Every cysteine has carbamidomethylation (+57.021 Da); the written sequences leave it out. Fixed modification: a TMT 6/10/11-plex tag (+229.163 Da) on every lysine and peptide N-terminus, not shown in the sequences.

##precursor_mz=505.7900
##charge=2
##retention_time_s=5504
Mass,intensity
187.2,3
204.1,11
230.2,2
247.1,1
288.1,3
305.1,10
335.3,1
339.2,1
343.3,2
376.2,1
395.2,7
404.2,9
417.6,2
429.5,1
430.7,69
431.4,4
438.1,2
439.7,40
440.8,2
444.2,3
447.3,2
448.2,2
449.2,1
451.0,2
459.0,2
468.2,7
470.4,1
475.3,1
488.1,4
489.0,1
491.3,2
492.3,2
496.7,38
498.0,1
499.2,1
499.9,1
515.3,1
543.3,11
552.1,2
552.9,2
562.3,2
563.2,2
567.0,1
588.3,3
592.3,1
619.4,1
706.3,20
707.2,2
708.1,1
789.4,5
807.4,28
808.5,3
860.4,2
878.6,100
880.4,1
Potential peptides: {"LTVYTAN": 0.99}
Monoisotopic mass: 1009.5647 Da
Error: +0.7 ppm
Backbone bonds with an ion: 6 of 6
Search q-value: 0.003
Protein match: MIP plasma membrane transporter (PAPYR_2035, A0ABQ8UVS4)
Taxon: Paratrimastix pyriformis
Observed mass: 1009.565 Da
Specificity: one end was not made by the enzyme
Residues whose order the peaks leave open: none
Assignments:
| m/z | ion |
|---|---|
| 187.2 | y2-NH3 |
| 204.1 | y2 |
| 288.1 | y3-NH3 |
| 305.1 | y3 |
| 343.3 | b1 |
| 444.2 | b2 |
| 468.2 | y4 |
| 496.7 | precursor-H2O^2 |
| 543.3 | b3 |
| 706.3 | b4 |
| 707.2 | b4 13C |
| 789.4 | b5-H2O |
| 807.4 | b5 |
| 808.5 | b5 13C |
| 878.6 | b6 |

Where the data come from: The biological material was derived from Paratrimastix pyriformis. Experimental condition: material: cells; tmt channels: differential centrifugation subcellular fractions (LOPIT). Proteolytic enzyme: trypsin. Recorded with CID fragmentation (instrument: Orbitrap Fusion). Low-resolution MS/MS; allow 0.5 m/z on fragment masses.